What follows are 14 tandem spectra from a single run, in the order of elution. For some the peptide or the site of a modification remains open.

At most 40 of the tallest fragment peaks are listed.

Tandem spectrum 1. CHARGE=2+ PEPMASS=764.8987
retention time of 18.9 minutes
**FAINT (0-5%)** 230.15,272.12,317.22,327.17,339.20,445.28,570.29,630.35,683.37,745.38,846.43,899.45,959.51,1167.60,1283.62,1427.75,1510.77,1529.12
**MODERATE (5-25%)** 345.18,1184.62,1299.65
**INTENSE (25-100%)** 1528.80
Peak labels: {"b5": 570.29, "b6": 683.37, "b7": 846.43, "b8-H2O": 899.45, "y9": 959.51, "b12": 1283.62, "prec": 1528.80}
Candidate: EPKSQLYAPGET[Dehydrated]VK [0.20] or EPKSQLYAPGE[Dehydrated]TVK [0.10]
Same sequence; the site is what is uncertain.

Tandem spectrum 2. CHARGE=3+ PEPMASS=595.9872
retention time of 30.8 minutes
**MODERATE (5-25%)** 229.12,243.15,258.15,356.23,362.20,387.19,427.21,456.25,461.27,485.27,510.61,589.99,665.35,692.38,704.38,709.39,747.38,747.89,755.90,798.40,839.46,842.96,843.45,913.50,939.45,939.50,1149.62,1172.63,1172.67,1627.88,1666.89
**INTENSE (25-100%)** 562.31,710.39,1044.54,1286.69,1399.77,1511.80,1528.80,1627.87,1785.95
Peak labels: none
Candidate: no confident match

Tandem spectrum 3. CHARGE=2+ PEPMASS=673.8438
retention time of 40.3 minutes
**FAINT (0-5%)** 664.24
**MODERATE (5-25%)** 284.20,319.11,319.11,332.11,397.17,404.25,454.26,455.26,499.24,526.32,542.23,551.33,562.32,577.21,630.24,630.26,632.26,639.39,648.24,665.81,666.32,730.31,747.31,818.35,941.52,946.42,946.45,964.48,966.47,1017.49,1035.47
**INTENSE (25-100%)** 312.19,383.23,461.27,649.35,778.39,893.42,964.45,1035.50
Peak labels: {"b3": 312.19, "internal DES": 332.11, "b4": 383.23, "y4": 404.25, "b5": 454.26, "y5": 461.27, "y6": 562.32, "y7": 649.35, "y8": 778.39, "y9": 893.42, "y10-H2O": 946.45, "y10": 964.45, "y11-H2O": 1017.49, "y11": 1035.50}
Candidate: [Formyl]-GILAADESTGSVAK [0.90]
Calculated mass: 1345.6725 Da
Intensity explained: 72%

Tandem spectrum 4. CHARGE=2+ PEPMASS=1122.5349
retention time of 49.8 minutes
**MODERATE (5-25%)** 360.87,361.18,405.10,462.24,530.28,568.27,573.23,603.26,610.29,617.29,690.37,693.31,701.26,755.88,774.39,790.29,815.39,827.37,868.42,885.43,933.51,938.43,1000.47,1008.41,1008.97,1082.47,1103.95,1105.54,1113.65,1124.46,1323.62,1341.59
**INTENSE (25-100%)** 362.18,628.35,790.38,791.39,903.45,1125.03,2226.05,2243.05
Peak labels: none
Candidate: no confident match

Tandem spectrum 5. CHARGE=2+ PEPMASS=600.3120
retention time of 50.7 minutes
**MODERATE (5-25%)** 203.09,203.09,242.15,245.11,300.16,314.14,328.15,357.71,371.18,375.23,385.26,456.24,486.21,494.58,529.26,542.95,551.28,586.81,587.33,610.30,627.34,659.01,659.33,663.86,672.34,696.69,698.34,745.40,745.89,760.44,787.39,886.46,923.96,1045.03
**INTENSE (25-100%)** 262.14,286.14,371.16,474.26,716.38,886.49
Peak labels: {"a3": 286.14, "b3": 314.14, "internal PTE": 328.15, "b4": 371.16, "y4-H2O": 456.24, "y4": 474.26, "y5": 587.33, "y6": 716.38, "y8": 886.49}
Candidate: [Formyl]-GDLGIEIPTEK [0.90]
Calculated mass: 1198.6081 Da
Intensity explained: 48%

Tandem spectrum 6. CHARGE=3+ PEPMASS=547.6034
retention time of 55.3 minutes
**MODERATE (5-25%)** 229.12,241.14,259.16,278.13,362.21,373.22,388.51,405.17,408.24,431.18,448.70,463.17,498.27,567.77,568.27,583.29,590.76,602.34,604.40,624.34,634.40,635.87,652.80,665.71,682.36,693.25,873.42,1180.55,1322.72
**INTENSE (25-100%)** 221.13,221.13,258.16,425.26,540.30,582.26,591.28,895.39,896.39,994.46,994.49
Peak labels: {"a2": 221.13, "b3": 362.21, "y3-NH3": 408.24, "y3": 425.26, "y4": 540.30, "y9-NH3^2+": 582.26, "y9^2+": 590.76, "y7": 895.39, "y8": 994.46, "y9": 1180.55}
Candidate: TFLVWVN[Ammonia-loss]EEDHLR [0.70]

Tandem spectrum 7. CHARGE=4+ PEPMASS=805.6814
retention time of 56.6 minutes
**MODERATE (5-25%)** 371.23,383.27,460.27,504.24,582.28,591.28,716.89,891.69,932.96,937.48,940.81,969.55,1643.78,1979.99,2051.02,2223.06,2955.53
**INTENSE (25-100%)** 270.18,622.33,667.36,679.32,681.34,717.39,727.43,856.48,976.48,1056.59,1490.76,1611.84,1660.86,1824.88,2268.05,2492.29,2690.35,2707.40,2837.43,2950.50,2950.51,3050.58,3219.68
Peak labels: none
Candidate: no reliable match

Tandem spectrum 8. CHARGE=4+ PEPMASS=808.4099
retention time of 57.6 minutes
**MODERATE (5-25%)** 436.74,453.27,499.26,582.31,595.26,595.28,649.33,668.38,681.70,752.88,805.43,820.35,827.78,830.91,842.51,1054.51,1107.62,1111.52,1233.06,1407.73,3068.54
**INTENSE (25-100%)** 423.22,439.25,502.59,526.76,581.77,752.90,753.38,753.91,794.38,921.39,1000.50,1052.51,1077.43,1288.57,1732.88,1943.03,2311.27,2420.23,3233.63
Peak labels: {"internal PIVE": 439.25, "internal PEIL": 453.27, "y9^2+": 526.76, "b10^2+": 595.26, "y5": 668.38, "y13^2+": 752.88, "y13^2+ iso1": 753.38, "y9": 1052.51, "b11": 1288.57, "y12": 1407.73, "y15": 1732.88, "y17": 1943.03}
Candidate: [Formyl]-YASIC[Carbamidomethyl]QMHGIVPIVEPEILPDGDHDLKR [0.20] or YAS[Formyl]IC[Carbamidomethyl]QMHGIVPIVEPEILPDGDHDLKR [0.10]
Same sequence; the site is what is uncertain.

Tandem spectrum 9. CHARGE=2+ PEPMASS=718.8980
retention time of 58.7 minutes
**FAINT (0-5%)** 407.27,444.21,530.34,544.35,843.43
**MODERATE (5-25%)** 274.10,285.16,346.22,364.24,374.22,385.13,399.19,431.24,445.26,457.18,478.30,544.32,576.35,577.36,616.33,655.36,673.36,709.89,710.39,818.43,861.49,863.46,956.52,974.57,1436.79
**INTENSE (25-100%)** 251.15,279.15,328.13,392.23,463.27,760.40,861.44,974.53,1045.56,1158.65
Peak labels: {"a2": 251.15, "b2": 279.15, "a3": 364.24, "b3-H2O": 374.22, "b3": 392.23, "y4": 431.24, "b4-H2O": 445.26, "b4": 463.27, "y5": 544.32, "b5": 576.35, "y6-H2O": 655.36, "y6": 673.36, "prec-H2O^2+": 709.89, "prec-NH3^2+": 710.39, "y7": 760.40, "y8-H2O": 843.43, "y8": 861.44, "y9-H2O": 956.52, "y9": 974.53, "y10": 1045.56, "y11": 1158.65, "prec": 1436.79}
Candidate: [Formyl]-HLLALTSELANAR [0.85]
Calculated mass: 1435.7783 Da
Intensity explained: 83%

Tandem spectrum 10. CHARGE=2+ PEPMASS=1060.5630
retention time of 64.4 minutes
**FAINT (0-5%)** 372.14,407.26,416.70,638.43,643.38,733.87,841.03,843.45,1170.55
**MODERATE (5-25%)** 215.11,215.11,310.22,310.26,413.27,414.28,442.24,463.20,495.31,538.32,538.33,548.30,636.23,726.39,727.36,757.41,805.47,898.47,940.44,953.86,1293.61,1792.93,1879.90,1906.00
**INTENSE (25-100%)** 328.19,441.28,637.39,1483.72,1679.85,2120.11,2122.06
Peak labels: {"b2": 215.11, "b3": 328.19, "a4": 413.27, "b4": 441.28, "b5": 538.32, "b6": 637.39, "y8": 727.36, "y15-NH3^2+": 733.87, "b8": 805.47, "y15": 1483.72, "y17": 1679.85, "y18": 1792.93, "y19": 1906.00, "prec": 2120.11}
Candidate: DVILPVPAFNVIN[Deamidated]GGSHAGNK [0.75] or DVILPVPAFN[Deamidated]VINGGSHAGNK [0.10]
Same sequence; the site is what is uncertain.

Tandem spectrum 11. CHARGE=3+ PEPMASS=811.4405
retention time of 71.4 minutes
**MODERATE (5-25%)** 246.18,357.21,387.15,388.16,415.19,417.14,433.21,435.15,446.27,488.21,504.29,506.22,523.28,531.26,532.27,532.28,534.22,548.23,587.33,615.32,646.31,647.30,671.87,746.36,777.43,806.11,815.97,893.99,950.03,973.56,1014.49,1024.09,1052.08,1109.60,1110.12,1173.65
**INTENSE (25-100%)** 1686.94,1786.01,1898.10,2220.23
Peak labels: {"b4": 387.15, "a5": 506.22, "b5": 534.22, "y10^2+": 587.33, "b6": 647.30, "b7": 746.36, "y18^2+": 950.03, "y20^2+": 1052.08, "y21^2+": 1109.60, "y16": 1686.94, "y17": 1786.01}
Candidate: DVDGFLVGGASLKPEFVDIINAR [0.90]
Calculated mass: 2431.2747 Da
Intensity explained: 46%

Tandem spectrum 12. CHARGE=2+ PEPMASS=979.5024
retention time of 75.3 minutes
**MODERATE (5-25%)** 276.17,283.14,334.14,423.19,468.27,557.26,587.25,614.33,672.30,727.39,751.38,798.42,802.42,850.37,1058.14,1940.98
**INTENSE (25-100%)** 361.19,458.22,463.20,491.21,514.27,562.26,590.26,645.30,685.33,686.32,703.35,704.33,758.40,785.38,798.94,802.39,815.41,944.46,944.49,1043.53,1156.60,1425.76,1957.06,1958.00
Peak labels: {"internal NFV": 361.19, "y5": 514.27, "y6": 645.30, "b6-H2O": 685.33, "b6-NH3": 686.32, "b6": 703.35, "y7": 758.40, "b7-NH3": 785.38, "b7": 802.42, "y8": 815.41, "y9": 944.46, "y10": 1043.53, "y11": 1156.60}
Candidate: VINDNFVIVEGLMSTVHA [0.90]
Calculated mass: 1956.9979 Da
Intensity explained: 46%

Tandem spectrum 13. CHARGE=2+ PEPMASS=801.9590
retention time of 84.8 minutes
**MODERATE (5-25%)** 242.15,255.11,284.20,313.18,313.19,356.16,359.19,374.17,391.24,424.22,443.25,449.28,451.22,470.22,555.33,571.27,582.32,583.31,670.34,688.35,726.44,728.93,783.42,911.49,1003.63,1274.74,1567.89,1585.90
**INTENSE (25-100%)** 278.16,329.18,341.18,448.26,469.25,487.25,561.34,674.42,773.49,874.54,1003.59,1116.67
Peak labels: none
Candidate: unknown

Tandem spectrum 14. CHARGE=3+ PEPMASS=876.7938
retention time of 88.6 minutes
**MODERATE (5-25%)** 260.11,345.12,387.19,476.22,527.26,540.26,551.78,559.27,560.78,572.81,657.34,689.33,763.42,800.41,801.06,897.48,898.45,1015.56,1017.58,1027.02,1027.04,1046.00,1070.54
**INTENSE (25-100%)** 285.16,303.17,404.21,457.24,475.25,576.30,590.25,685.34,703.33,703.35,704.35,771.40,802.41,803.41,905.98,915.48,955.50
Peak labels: {"y2-H2O": 285.16, "y2": 303.17, "y3-NH3": 387.19, "y3": 404.21, "y4-H2O": 457.24, "y4": 475.25, "y5-NH3": 559.27, "y5": 576.30, "b6-H2O": 685.34, "b6": 703.33, "b7": 802.41, "y8": 897.48, "b8-NH3": 898.45, "b8": 915.48, "b19^2+": 1027.04}
Candidate: VINDNFVIVEGLMSTVHAITATQK[Formyl] [0.25] or VINDNFVIVEGLMSTVHAITAT[Formyl]QK [0.15]
Same sequence; the site is what is uncertain.

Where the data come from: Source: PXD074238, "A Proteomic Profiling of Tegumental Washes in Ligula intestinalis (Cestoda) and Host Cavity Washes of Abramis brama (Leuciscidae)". The digest was prepared with trypsin. MS/MS acquired on timsTOF Pro.